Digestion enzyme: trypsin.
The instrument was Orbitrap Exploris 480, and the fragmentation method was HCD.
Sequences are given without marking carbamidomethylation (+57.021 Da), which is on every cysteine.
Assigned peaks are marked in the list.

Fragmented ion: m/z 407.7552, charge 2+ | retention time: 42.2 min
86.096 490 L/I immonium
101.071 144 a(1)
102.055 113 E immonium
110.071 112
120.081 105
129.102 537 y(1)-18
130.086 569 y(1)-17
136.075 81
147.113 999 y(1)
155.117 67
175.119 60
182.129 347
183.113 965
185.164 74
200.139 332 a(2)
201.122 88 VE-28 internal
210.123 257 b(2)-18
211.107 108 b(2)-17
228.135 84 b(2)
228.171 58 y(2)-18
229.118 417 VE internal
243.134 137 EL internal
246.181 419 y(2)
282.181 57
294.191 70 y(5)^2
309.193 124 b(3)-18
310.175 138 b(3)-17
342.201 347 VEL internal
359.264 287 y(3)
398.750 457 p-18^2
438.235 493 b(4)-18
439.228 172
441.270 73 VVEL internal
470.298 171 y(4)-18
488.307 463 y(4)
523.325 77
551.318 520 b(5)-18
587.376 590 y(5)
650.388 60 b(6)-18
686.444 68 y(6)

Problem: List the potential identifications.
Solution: QVVELVK 99%